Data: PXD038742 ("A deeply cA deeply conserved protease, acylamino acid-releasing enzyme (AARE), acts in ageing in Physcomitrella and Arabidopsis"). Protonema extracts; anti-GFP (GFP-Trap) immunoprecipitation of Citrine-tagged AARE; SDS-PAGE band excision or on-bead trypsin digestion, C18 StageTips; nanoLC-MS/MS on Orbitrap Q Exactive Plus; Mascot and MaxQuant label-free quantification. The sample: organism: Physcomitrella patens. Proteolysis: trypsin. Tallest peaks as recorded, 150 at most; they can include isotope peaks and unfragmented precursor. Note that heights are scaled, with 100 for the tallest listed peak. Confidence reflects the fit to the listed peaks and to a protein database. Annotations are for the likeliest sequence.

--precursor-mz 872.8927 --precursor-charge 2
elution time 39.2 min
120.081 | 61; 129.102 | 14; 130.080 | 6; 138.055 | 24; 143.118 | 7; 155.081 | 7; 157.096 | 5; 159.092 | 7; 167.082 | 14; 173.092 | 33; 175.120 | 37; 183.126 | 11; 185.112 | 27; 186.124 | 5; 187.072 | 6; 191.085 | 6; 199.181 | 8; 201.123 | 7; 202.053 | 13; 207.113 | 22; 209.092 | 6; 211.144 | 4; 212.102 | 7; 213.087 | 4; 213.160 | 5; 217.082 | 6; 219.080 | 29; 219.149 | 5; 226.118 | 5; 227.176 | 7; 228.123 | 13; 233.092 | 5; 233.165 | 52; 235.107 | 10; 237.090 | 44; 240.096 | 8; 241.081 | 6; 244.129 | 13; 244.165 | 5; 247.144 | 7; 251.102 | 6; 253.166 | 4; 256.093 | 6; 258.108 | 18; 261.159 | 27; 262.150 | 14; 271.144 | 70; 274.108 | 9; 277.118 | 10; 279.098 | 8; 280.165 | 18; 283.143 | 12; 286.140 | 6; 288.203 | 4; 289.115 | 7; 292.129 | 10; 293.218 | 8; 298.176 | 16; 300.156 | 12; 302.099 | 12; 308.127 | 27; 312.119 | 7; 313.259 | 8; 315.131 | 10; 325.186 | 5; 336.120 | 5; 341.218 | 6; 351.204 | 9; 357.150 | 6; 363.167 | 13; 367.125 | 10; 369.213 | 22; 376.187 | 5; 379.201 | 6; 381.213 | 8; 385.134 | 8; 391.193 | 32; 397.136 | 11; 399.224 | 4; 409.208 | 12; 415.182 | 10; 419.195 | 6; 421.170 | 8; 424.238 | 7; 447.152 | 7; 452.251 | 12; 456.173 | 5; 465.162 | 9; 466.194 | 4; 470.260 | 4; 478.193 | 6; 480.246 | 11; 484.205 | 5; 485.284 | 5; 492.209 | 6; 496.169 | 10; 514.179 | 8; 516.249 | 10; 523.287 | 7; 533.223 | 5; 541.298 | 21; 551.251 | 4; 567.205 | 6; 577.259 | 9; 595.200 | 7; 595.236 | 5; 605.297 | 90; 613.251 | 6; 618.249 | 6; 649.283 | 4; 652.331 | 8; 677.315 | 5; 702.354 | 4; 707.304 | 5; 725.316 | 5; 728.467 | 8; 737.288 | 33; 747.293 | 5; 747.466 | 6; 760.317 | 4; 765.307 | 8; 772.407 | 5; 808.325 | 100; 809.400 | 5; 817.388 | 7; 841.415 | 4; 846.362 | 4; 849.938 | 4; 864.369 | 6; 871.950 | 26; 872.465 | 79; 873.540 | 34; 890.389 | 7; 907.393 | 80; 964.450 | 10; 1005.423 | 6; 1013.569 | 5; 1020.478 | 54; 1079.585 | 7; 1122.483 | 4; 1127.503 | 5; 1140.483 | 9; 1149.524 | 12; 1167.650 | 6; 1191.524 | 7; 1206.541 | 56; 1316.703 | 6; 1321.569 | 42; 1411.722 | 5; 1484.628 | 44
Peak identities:
175.12 → y1 +R
262.15 → y2 +S
391.19 → y3 +E
577.26 → y5 +AD
737.29 → y6 +C(cam)
808.33 → y7 +A
907.39 → y8 +V
1020.48 → y9 +L
1149.52 → y10 +E
1206.54 → y11 +G
1321.57 → y12 +D
1484.63 → y13 +Y
261.16 → b2 +LF
725.32 → b6
707.30 → b6-H2O
233.17 → a2
300.16 → GEL internal
302.10 → DGE internal
336.12 → YDG internal
399.22 → GELV internal
415.18 → DGEL internal
465.16 → YDGE internal
120.08 → imm(F)
Top candidate: LFYDGELVAC(cam)ADESR
P(correct): 0.99
PTMs: carbamidomethylation on C10
Molecular formula: C75H113N19O27S
Mass error: -3.8 ppm
Share of listed intensity explained: 34%
Bond coverage: 12 of 14
Neutral mass: 1743.771 Da
Residues whose order the peaks leave open: L1-F2, A11-D12